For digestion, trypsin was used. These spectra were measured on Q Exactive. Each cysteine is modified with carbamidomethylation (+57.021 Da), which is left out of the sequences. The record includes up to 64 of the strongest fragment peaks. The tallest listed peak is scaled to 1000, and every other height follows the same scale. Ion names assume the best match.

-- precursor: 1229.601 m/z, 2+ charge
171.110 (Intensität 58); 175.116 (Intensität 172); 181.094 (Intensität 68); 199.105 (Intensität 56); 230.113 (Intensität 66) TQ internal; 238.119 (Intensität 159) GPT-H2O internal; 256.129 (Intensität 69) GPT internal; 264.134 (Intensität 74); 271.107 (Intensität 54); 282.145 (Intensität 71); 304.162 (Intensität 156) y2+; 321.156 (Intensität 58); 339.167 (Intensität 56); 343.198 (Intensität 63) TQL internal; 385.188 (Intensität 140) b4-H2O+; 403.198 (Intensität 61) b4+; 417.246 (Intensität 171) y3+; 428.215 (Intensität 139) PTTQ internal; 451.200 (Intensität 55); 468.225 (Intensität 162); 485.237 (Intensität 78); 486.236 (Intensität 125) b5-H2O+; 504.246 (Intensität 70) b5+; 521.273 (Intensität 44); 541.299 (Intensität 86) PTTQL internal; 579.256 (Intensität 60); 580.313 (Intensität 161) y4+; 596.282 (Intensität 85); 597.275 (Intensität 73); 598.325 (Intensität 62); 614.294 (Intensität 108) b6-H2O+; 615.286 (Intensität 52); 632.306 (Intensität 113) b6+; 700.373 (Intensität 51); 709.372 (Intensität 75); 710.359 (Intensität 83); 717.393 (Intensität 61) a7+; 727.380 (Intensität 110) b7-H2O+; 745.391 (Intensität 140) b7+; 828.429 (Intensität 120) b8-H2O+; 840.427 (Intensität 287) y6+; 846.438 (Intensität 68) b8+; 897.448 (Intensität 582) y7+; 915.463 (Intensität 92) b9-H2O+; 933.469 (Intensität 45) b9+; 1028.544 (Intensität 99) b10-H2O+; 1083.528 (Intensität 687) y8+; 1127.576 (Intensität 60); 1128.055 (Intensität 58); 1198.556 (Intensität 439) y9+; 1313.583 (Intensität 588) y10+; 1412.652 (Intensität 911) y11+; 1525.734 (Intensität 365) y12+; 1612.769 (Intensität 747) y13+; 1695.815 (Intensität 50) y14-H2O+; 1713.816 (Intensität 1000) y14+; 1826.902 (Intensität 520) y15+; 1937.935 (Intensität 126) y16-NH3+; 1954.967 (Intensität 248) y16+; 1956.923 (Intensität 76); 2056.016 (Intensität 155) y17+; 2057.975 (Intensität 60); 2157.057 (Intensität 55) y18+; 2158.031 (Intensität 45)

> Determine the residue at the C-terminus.
R = arginine.

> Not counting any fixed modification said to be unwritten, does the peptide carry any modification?
None to report.

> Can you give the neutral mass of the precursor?
2457.187 Da [(m/z − 1.00728) × 2].

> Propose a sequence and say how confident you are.
FGPTTQLTSIVDDWGPYYIER
Confidence: 99%

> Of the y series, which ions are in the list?
y2, y3, y4, y6, y7, y8, y9, y10, y11, y12, y13, y14, y15, y16, y17 and y18.

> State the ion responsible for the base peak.
Ion: y14+. m/z: 1713.816. Corresponds to the last 14 residues (TSIVDDWGPYYIER), charge 1+.

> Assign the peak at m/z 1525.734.
m/z 1525.734 is assigned as y12+, that is, the last 12 residues (IVDDWGPYYIER), charge 1+.

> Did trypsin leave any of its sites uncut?
None.